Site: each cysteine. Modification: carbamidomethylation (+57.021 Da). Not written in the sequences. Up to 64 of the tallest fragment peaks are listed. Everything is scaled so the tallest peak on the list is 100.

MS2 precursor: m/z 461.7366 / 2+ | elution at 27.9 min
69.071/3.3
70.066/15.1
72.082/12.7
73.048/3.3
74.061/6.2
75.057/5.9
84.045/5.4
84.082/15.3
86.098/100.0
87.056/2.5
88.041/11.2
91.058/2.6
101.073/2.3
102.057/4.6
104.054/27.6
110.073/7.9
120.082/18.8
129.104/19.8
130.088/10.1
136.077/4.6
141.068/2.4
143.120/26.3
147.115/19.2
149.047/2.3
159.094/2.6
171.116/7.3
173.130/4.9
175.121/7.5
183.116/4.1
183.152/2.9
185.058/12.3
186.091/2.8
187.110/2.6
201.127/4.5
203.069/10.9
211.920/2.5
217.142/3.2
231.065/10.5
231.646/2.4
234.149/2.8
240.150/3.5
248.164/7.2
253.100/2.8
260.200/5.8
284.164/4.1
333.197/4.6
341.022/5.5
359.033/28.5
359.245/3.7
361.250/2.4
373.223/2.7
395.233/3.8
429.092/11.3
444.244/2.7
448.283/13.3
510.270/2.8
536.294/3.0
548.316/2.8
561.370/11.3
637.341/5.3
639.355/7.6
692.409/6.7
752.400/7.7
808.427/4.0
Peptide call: DDMISTLK (prob. 99%)
PTMs: none | Molecular formula: C38H67N9O15S | Intensity explained: 50% | Backbone bonds with an ion: 6 of 7 | Cleavage: one end was not made by the enzyme
Fragment assignments:
69.071/3.3 [?]
70.066/15.1 [?]
72.082/12.7 [?]
73.048/3.3 [?]
74.061/6.2 [imm T]
75.057/5.9 [?]
84.045/5.4 [?]
84.082/15.3 [imm K-NH3]
86.098/100.0 [imm L/I]
87.056/2.5 [?]
88.041/11.2 [a1]
91.058/2.6 [?]
101.073/2.3 [?]
102.057/4.6 [?]
104.054/27.6 [imm M]
110.073/7.9 [?]
120.082/18.8 [?]
129.104/19.8 [y1-H2O]
130.088/10.1 [y1-NH3]
136.077/4.6 [?]
141.068/2.4 [?]
143.120/26.3 [?]
147.115/19.2 [y1]
149.047/2.3 [?]
159.094/2.6 [?]
171.116/7.3 [?]
173.130/4.9 [internal-IS-CO]
175.121/7.5 [?]
183.116/4.1 [internal-IS-H2O]
183.152/2.9 [?]
185.058/12.3 [?]
186.091/2.8 [?]
187.110/2.6 [?]
201.127/4.5 [internal-IS]
203.069/10.9 [a2]
211.920/2.5 [?]
217.142/3.2 [?]
231.065/10.5 [b2]
231.646/2.4 [?]
234.149/2.8 [?]
240.150/3.5 [?]
248.164/7.2 [?]
253.100/2.8 [?]
260.200/5.8 [y2]
284.164/4.1 [?]
333.197/4.6 [?]
341.022/5.5 [?]
359.033/28.5 [?]
359.245/3.7 [?]
361.250/2.4 [y3]
373.223/2.7 [?]
395.233/3.8 [?]
429.092/11.3 [?]
444.244/2.7 [?]
448.283/13.3 [y4]
510.270/2.8 [?]
536.294/3.0 [?]
548.316/2.8 [?]
561.370/11.3 [y5]
637.341/5.3 [?]
639.355/7.6 [?]
692.409/6.7 [y6]
752.400/7.7 [?]
808.427/4.0 [?]

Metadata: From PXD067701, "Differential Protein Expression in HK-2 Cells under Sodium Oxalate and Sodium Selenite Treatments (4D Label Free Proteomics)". The sample was sourced from Homo sapiens. The sample: strain: HK-2; material: cells; treatment: sodium oxalate. For digestion, trypsin was used. Run on Q Exactive, fragmented with HCD.